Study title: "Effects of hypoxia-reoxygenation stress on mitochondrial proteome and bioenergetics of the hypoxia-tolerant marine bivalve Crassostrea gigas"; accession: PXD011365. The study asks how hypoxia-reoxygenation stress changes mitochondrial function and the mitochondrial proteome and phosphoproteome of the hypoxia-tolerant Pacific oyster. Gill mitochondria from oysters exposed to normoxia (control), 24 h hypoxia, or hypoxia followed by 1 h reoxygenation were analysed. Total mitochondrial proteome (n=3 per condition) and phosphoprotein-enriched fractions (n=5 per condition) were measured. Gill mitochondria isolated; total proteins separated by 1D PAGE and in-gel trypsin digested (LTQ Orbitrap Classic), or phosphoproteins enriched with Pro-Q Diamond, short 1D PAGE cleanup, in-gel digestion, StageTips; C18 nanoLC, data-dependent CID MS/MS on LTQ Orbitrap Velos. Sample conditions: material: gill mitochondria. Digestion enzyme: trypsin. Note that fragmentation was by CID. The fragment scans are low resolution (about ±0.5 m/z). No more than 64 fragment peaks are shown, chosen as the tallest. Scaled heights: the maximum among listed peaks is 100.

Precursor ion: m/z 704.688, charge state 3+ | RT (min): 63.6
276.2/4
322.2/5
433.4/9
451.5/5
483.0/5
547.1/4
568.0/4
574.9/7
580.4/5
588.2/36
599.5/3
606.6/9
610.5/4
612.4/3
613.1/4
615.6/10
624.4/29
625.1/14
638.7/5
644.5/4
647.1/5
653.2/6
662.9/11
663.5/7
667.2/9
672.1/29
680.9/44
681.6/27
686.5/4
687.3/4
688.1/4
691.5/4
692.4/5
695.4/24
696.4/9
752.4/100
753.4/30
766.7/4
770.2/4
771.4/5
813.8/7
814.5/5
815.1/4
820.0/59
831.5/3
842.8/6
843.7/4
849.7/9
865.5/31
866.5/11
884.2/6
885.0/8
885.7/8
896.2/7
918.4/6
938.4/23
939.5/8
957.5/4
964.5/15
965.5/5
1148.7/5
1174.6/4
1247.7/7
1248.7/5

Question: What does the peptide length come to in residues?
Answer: The peptide has 18 residues.

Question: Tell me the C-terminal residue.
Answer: Arginine (R).

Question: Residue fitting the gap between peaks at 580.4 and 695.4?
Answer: Observed difference: 115.0. Matching residue: aspartate (D). Residue mass: 115.0.

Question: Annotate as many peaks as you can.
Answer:
m/z 752.4: y6
m/z 680.9: b12^2+
m/z 588.2: y10^2+
m/z 865.5: y7
m/z 753.4: y6 iso1
m/z 624.4: b11^2+
m/z 672.1: b12-H2O^2+
m/z 695.4: y5
m/z 938.4: b8
m/z 964.5: y8
m/z 866.5: y7 iso1
m/z 615.6: b11-H2O^2+
m/z 433.4: y7^2+
m/z 696.4: y5 iso1
m/z 939.5: b8 iso1
m/z 896.2: b16^2+
m/z 574.9: b10^2+
m/z 1247.7: b11
m/z 965.5: y8 iso1
m/z 322.2: y2
m/z 580.4: y4
m/z 1148.7: b10
m/z 1248.7: b11 iso1
m/z 692.4: b6-H2O
m/z 1174.6: y10
m/z 831.5: b15^2+

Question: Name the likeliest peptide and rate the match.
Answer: YKDTTTDIPIVIGDEEFR
Match probability: 99%

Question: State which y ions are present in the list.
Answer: y2, y4, y5, y6, y7, y8 and y10.

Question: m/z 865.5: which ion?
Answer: The ion y7 accounts for m/z 865.5: the last 7 residues (IGDEEFR), charge 1+.

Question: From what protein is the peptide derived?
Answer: Multifunctional fusion protein (CGI_10003285, K1RGD1), residues 62 to 79 (shared; other genes: 1).